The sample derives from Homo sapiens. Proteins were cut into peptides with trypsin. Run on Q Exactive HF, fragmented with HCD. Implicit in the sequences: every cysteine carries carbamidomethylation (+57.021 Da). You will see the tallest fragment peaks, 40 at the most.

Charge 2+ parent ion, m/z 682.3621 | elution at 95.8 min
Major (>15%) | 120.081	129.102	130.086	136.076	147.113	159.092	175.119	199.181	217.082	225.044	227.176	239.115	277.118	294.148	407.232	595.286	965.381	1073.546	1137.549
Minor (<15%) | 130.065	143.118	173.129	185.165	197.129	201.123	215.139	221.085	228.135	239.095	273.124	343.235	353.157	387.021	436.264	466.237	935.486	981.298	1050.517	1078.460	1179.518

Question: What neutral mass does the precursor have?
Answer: In daltons, 1362.710, from (m/z − 1.00728) × 2.

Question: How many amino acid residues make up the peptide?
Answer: It contains 12 residues.

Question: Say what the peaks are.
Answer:
147.113: y1+
294.148: y2+
407.232: y3+
935.486: y8+
1050.517: y9+
1137.549: y10+
227.176: b2+
129.102: y1-H2O+
130.086: y1-NH3+
277.118: y2-NH3+
343.235: y3-CH4SO+
1073.546: y10-CH4SO+
199.181: a2+

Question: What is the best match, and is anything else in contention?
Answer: LLSDSDLNVLM[Oxidation]K - 99%

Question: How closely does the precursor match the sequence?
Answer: The calculated m/z is 682.3605, so the error is +2.3 ppm.

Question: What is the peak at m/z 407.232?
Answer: m/z: 407.232 | Ion: y3+ | Description: the last 3 residues (LMK), charge 1+

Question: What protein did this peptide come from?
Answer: Armadillo repeat-containing protein 8 (ARMC8, Q8IUR7), residues 519 to 530.

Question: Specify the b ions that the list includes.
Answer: b2.